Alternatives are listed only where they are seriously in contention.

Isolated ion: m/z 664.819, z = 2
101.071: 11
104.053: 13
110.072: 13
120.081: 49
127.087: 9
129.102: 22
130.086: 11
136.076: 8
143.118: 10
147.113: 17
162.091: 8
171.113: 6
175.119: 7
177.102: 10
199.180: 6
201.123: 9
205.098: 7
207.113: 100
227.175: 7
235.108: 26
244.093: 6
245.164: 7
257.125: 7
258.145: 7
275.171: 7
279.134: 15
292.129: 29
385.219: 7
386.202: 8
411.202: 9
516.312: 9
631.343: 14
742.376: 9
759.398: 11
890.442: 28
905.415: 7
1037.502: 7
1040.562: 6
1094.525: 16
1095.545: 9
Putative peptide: SFGFMQDLQQK
Certainty: 0.99
Modifications: none
Formula: C59H89N15O18S
Intensity explained: 76%
Bond coverage: 8 of 10
Protein: Macrosialin (CD68, P34810)
Protein positions: 224-234
Precursor neutral mass: 1327.623 Da
Residues whose order the peaks leave open: S1-F2, L8-Q9
Explained peaks:
a2: 207.113
Imm-F: 120.081
b3: 292.129
y7: 890.442
b2: 235.108
y1-H2O: 129.102
y1: 147.113
y9: 1094.525
y5: 631.343
Imm-M: 104.053
y1-NH3: 130.086
y6: 759.398
Imm-Q: 101.071
int(FG-CO): 177.102
y4: 516.312
y6-NH3: 742.376
y3-NH3: 386.202
int(FG): 205.098
y3-H2O: 385.219
int(QQ): 257.125
y2: 275.171
y2-NH3: 258.145
y8: 1037.502
int(QD): 244.093

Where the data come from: Derived from Homo sapiens. Sample details: material: peripheral blood mononuclear cell nuclear extract; treatment: none (nuclear proteome); extract: nuclear extract, FASP digest; method: label-free, UPS2 spike-in. Fragmented by HCD.